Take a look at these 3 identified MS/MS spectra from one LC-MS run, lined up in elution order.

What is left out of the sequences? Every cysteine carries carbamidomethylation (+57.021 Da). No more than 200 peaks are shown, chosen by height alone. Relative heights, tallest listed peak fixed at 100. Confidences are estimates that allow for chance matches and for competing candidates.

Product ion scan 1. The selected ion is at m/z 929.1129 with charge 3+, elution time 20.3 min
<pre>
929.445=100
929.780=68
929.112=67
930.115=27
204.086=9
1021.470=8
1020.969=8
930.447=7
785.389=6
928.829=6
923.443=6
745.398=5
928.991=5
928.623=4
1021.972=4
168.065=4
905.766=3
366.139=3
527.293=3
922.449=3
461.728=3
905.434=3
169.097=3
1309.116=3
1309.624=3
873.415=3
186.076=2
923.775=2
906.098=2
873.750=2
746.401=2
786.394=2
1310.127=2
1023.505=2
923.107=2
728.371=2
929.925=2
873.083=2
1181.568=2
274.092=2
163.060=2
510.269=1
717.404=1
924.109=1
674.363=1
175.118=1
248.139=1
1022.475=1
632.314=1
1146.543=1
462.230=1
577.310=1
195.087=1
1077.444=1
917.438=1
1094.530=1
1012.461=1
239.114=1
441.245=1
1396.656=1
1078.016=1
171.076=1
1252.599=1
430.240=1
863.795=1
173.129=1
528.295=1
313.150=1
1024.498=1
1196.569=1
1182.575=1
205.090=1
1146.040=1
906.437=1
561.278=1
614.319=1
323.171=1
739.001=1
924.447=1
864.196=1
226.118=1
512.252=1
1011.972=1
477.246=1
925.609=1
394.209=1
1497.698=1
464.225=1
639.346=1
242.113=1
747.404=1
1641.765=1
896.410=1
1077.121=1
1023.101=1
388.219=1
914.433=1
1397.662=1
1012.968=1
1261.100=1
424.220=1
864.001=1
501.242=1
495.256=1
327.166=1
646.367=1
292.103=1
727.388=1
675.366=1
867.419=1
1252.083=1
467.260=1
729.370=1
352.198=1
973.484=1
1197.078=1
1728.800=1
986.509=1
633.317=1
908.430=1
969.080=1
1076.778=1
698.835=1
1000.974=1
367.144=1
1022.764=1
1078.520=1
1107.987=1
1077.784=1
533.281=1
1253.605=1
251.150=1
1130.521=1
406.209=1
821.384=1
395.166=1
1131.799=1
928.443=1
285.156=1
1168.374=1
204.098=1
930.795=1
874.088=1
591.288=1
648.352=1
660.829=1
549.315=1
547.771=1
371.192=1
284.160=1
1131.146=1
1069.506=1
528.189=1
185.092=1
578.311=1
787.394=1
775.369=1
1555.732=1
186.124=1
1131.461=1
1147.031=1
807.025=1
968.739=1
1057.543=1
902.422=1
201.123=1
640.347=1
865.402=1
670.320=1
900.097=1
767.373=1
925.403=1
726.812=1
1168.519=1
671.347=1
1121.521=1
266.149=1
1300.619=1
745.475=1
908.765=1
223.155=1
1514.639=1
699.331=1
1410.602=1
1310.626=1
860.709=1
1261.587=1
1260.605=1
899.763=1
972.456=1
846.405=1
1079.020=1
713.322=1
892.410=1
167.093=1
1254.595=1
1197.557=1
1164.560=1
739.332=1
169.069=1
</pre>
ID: APPQTHLPSGASSGTGSASATHGGGSPPGTR [99%]
Cleavages seen: 25 of 30
Residues the ladder does not order: A1-P2, S9-G10, S13-G14, P28-T30
Identified fragments: [(175.118, "y1"), (430.240, "y4"), (527.293, "y5"), (614.319, "y6"), (671.347, "y7"), (728.371, "y8"), (785.389, "y9"), (922.449, "y10"), (461.728, "y10^2"), (1023.505, "y11"), (512.252, "y11^2"), (1094.530, "y12"), (547.771, "y12^2"), (1181.568, "y13"), (591.288, "y13^2"), (1252.599, "y14"), (670.320, "y15^2"), (1396.656, "y16"), (698.835, "y16^2"), (1497.698, "y17"), (1641.765, "y19"), (821.384, "y19^2"), (1728.800, "y20"), (972.456, "y23^2"), (1020.969, "y24^2"), (1146.040, "y26^2"), (1196.569, "y27^2"), (1260.605, "y28^2"), (1309.116, "y29^2"), (873.083, "y29^3"), (169.097, "b2"), (266.149, "b3"), (394.209, "b4"), (495.256, "b5"), (632.314, "b6"), (745.398, "b7"), (986.509, "b10"), (1057.543, "b11"), (767.373, "b17^2"), (846.405, "b19^2"), (1000.974, "b22^2"), (510.269, "y5-NH3"), (905.434, "y10-NH3"), (1011.972, "y24-H2O^2"), (1012.461, "y24-NH3^2"), (1252.083, "y28-NH3^2"), (1300.619, "y29-NH3^2"), (248.139, "b3-H2O"), (477.246, "b5-H2O"), (727.388, "b7-H2O"), (1121.521, "b26-NH3^2"), (467.260, "a5"), (717.404, "a7"), (923.107, "parent-H2O^3"), (923.443, "parent-NH3^3"), (929.112, "parent^3"), (167.093, "internal HG-CO"), (185.092, "internal PS"), (195.087, "internal HG"), (223.155, "internal HL-CO"), (226.118, "internal PQ"), (239.114, "internal TH"), (242.113, "internal PSG"), (251.150, "internal HL"), (313.150, "internal PSGA"), (323.171, "internal PPQ"), (327.166, "internal PQT"), (352.198, "internal THL"), (424.220, "internal PPQT"), (464.225, "internal PQTH"), (561.278, "internal PPQTH"), (577.310, "internal PQTHL"), (674.363, "internal PPQTHL"), (462.230, "y10^2 M+1"), (528.295, "y5 M+1"), (578.311, "internal PQTHL M+1"), (633.317, "b6 M+1"), (675.366, "internal PPQTHL M+1"), (699.331, "y16^2 M+1"), (729.370, "y8 M+1"), (746.401, "b7 M+1"), (747.404, "b7 M+2"), (786.394, "y9 M+1"), (787.394, "y9 M+2"), (873.415, "y29^3 M+1"), (873.750, "y29^3 M+2"), (874.088, "y29^3 M+3"), (906.437, "y10-NH3 M+1"), (923.775, "parent-NH3^3 M+1"), (924.109, "parent-NH3^3 M+2"), (924.447, "parent-NH3^3 M+3"), (929.445, "parent^3 M+1"), (929.780, "parent^3 M+2"), (930.115, "parent^3 M+3"), (1012.968, "y24-NH3^2 M+1"), (1021.470, "y24^2 M+1"), (1021.972, "y24^2 M+2"), (1022.475, "y24^2 M+3"), (1146.543, "y26^2 M+1"), (1182.575, "y13 M+1"), (1197.078, "y27^2 M+1"), (1253.605, "y14 M+1"), (1261.100, "y28^2 M+1"), (1309.624, "y29^2 M+1"), (1310.127, "y29^2 M+2"), (1310.626, "y29^2 M+3"), (1397.662, "y16 M+1")]

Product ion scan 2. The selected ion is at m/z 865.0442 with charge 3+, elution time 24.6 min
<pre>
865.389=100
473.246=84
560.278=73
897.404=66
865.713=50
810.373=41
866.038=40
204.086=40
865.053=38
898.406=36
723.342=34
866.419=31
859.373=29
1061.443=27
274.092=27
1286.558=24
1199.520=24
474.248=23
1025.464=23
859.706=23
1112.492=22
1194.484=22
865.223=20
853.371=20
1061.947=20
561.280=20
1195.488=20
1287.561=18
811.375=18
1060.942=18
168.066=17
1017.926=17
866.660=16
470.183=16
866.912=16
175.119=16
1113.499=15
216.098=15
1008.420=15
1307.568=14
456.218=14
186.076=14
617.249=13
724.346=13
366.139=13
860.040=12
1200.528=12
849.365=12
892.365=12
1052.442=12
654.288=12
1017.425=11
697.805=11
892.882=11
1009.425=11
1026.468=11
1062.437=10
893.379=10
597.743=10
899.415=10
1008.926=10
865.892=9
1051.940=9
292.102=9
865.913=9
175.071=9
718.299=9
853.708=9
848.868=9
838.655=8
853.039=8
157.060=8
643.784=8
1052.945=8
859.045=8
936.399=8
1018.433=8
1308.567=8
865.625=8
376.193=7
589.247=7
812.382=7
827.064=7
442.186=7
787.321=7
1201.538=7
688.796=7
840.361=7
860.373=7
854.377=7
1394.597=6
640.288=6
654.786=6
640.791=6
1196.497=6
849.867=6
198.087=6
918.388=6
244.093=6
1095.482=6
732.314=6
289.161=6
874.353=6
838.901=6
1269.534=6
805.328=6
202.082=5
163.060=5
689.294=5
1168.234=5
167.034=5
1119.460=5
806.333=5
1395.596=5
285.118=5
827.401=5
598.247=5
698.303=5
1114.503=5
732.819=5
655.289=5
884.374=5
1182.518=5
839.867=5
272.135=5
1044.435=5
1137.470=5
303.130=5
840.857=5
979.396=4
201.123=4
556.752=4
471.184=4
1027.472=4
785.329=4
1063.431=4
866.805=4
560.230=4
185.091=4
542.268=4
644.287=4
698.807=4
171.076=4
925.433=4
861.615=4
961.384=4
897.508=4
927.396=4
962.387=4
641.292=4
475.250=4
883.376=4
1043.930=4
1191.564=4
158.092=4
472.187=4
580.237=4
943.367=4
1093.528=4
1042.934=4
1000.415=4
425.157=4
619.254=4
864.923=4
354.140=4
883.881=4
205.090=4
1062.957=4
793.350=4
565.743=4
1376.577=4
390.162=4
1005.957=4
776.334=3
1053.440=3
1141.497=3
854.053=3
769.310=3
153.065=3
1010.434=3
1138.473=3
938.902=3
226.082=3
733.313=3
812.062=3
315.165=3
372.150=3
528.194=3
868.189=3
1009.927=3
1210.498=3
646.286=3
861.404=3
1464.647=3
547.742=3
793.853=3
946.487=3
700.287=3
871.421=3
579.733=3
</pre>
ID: SNMHFTSSSTGGLSSSQSSYSPSNR [99%]
Cleavages seen: 21 of 24
Residues the ladder does not order: S1-N2, M3-H4, T10-G11
Identified fragments: [(175.119, "y1"), (289.161, "y2"), (376.193, "y3"), (473.246, "y4"), (560.278, "y5"), (723.342, "y6"), (810.373, "y7"), (897.404, "y8"), (1025.464, "y9"), (1112.492, "y10"), (556.752, "y10^2"), (1199.520, "y11"), (1286.558, "y12"), (643.784, "y12^2"), (202.082, "b2"), (470.183, "b4"), (617.249, "b5"), (718.299, "b6"), (805.328, "b7"), (892.365, "b8"), (979.396, "b9"), (1137.470, "b11"), (1194.484, "b12"), (597.743, "b12^2"), (1307.568, "b13"), (654.288, "b13^2"), (1394.597, "b14"), (697.805, "b14^2"), (848.868, "b17^2"), (1017.425, "b20^2"), (1060.942, "b21^2"), (158.092, "y1-NH3"), (272.135, "y2-NH3"), (456.218, "y4-NH3"), (542.268, "y5-H2O"), (793.350, "y7-NH3"), (547.742, "y10-H2O^2"), (1269.534, "y12-NH3"), (700.287, "b6-H2O"), (787.321, "b7-H2O"), (874.353, "b8-H2O"), (961.384, "b9-H2O"), (1119.460, "b11-H2O"), (560.230, "b11-H2O^2"), (1376.577, "b14-H2O"), (688.796, "b14-H2O^2"), (732.314, "b15-H2O^2"), (883.376, "b18-H2O^2"), (1051.940, "b21-H2O^2"), (442.186, "a4"), (859.045, "parent-H2O^3"), (859.373, "parent-NH3^3"), (157.060, "internal SS-H2O"), (175.071, "internal SS"), (185.091, "internal SP"), (198.087, "internal SQ-H2O"), (201.123, "internal LS"), (216.098, "internal SQ"), (285.118, "internal SSQ-H2O"), (303.130, "internal SSQ"), (315.165, "internal GGLS"), (390.162, "internal SSSQ"), (471.184, "b4 M+1"), (474.248, "y4 M+1"), (475.250, "y4 M+2"), (561.280, "y5 M+1"), (598.247, "b12^2 M+1"), (644.287, "y12^2 M+1"), (654.786, "b13^2 M+1"), (655.289, "b13^2 M+2"), (689.294, "b14-H2O^2 M+1"), (698.303, "b14^2 M+1"), (698.807, "b14^2 M+2"), (724.346, "y6 M+1"), (732.819, "b15-H2O^2 M+1"), (806.333, "b7 M+1"), (811.375, "y7 M+1"), (812.382, "y7 M+2"), (849.365, "b17^2 M+1"), (849.867, "b17^2 M+2"), (859.706, "parent-NH3^3 M+1"), (860.040, "parent-NH3^3 M+2"), (860.373, "parent-NH3^3 M+3"), (883.881, "b18-H2O^2 M+1"), (898.406, "y8 M+1"), (899.415, "y8 M+2"), (962.387, "b9-H2O M+1"), (1017.926, "b20^2 M+1"), (1018.433, "b20^2 M+2"), (1026.468, "y9 M+1"), (1027.472, "y9 M+2"), (1052.442, "b21-H2O^2 M+1"), (1052.945, "b21-H2O^2 M+2"), (1053.440, "b21-H2O^2 M+3"), (1061.443, "b21^2 M+1"), (1061.947, "b21^2 M+2"), (1113.499, "y10 M+1"), (1114.503, "y10 M+2"), (1138.473, "b11 M+1"), (1195.488, "b12 M+1"), (1196.497, "b12 M+2"), (1200.528, "y11 M+1"), (1201.538, "y11 M+2"), (1287.561, "y12 M+1"), (1308.567, "b13 M+1"), (1395.596, "b14 M+1")]

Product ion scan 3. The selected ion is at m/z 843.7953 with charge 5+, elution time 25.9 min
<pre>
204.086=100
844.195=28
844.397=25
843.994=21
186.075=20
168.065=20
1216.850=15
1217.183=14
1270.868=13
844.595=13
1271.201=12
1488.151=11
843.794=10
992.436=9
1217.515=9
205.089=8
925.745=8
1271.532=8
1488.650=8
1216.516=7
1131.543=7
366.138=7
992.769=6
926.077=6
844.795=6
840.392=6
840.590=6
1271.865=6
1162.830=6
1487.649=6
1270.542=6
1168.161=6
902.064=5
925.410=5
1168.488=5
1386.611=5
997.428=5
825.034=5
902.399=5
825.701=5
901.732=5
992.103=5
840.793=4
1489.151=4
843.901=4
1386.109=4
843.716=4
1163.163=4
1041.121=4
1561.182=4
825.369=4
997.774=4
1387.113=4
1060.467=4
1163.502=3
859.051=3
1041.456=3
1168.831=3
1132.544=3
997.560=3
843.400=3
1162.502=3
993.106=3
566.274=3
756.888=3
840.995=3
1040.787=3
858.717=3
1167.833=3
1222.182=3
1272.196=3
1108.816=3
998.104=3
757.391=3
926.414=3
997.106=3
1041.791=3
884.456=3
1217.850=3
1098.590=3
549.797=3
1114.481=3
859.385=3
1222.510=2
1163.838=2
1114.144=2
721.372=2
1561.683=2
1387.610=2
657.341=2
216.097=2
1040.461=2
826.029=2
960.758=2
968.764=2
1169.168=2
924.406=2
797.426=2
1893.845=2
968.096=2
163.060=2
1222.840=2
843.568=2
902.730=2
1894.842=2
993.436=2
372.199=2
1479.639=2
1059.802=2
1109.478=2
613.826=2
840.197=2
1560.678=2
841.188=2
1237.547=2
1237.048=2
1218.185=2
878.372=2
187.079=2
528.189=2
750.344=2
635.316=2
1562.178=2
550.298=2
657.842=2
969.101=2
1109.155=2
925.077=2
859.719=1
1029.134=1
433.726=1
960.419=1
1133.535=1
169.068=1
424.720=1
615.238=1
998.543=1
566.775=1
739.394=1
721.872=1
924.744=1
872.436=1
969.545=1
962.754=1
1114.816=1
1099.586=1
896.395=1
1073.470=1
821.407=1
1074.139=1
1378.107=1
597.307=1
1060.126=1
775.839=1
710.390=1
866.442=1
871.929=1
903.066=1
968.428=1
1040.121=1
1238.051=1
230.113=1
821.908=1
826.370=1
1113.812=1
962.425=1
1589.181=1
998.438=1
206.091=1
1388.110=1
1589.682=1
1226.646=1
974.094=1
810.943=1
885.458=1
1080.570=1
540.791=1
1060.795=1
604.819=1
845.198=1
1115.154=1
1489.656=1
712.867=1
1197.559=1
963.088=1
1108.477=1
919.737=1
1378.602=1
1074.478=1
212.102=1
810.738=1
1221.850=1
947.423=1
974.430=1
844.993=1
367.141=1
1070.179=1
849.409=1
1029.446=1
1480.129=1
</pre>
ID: NTRPQISSLTQSQAETPSGDM[Oxidation]HQHEGHIPNAVDSCLQK [90%]
Cleavages seen: 18 of 37
Residues the ladder does not order: N1-T2, P4-Q5, P17-I28, P29-A31, S34-K38
Identified fragments: [(635.316, "y5"), (750.344, "y6"), (849.409, "y7"), (1131.543, "y10"), (566.274, "y10^2"), (1237.048, "y22^2"), (825.034, "y22^3"), (858.717, "y23^3"), (901.732, "y24^3"), (925.410, "y25^3"), (968.096, "y26^3"), (997.106, "y27^3"), (1073.470, "y29^3"), (216.097, "b2"), (372.199, "b3"), (597.307, "b5"), (710.390, "b6"), (797.426, "b7"), (884.456, "b8"), (1098.590, "b10"), (549.797, "b10^2"), (1226.646, "b11"), (613.826, "b11^2"), (657.341, "b12^2"), (721.372, "b13^2"), (756.888, "b14^2"), (821.407, "b15^2"), (871.929, "b16^2"), (866.442, "b8-H2O"), (433.726, "b8-H2O^2"), (1080.570, "b10-H2O"), (540.791, "b10-H2O^2"), (604.819, "b11-H2O^2"), (840.197, "parent-H2O^5"), (840.392, "parent-NH3^5"), (843.794, "parent^5"), (528.189, "internal DM[Oxidation]HQ"), (550.298, "b10^2 M+1"), (566.775, "y10^2 M+1"), (657.842, "b12^2 M+1"), (721.872, "b13^2 M+1"), (757.391, "b14^2 M+1"), (821.908, "b15^2 M+1"), (825.369, "y22^3 M+1"), (825.701, "y22^3 M+2"), (826.029, "y22^3 M+3"), (840.590, "parent-NH3^5 M+1"), (840.793, "parent-NH3^5 M+2"), (840.995, "parent-NH3^5 M+3"), (843.994, "parent^5 M+1"), (844.195, "parent^5 M+2"), (844.397, "parent^5 M+3"), (859.051, "y23^3 M+1"), (859.385, "y23^3 M+2"), (859.719, "y23^3 M+3"), (872.436, "b16^2 M+1"), (885.458, "b8 M+1"), (902.064, "y24^3 M+1"), (902.399, "y24^3 M+2"), (902.730, "y24^3 M+3"), (925.745, "y25^3 M+1"), (926.077, "y25^3 M+2"), (926.414, "y25^3 M+3"), (968.428, "y26^3 M+1"), (968.764, "y26^3 M+2"), (969.101, "y26^3 M+3"), (1099.586, "b10 M+1"), (1132.544, "y10 M+1"), (1237.547, "y22^2 M+1"), (1238.051, "y22^2 M+2")]

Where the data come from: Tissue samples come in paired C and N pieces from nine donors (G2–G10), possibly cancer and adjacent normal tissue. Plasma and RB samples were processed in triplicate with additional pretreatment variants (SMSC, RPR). The sample was digested using trypsin. Fragmentation technique: HCD.